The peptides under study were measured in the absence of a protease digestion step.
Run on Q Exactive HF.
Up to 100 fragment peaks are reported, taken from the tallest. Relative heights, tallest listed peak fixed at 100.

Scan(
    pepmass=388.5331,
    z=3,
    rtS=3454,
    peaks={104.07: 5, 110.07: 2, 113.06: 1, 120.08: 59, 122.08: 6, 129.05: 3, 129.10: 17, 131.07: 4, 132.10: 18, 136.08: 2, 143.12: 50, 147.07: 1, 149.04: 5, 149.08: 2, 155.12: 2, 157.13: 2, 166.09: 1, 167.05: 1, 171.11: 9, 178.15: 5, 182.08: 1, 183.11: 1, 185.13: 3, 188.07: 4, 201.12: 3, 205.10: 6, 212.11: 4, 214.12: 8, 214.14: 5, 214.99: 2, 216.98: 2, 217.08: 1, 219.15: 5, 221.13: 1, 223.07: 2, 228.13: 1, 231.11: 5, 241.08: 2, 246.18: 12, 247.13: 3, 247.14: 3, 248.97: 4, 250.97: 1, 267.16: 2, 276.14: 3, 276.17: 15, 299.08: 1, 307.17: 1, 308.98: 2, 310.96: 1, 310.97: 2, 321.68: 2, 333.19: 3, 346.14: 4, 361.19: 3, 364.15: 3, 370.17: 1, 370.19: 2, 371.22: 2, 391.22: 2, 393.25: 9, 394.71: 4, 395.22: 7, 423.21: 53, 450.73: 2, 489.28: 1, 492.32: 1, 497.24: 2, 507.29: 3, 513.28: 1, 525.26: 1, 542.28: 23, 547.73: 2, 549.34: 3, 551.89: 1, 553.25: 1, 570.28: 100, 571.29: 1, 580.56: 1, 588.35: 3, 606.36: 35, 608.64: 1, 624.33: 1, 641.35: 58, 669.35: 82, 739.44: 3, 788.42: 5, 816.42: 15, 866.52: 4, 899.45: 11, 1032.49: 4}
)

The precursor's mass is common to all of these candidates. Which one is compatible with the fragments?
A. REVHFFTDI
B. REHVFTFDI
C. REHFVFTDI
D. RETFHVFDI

C. Series b and y, matched ions: 5 for A, 6 for B, 8 for C and 3 for D.

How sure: 99%
Fragment annotation: immonium H = 110.07, immonium F = 120.08, y1 = 132.10, b3^2 = 212.11, internal TD = 217.08, internal FV-CO = 219.15, y2 = 247.13, internal FV = 247.14, internal FTD-H2O = 346.14, internal FTD = 364.15, a3 = 395.22, b3 = 423.21, a4 = 542.28, b4-NH3 = 553.25, b4 = 570.28, a5 = 641.35, b5 = 669.35, a6 = 788.42, b6 = 816.42, b7-H2O = 899.45, b8 = 1032.49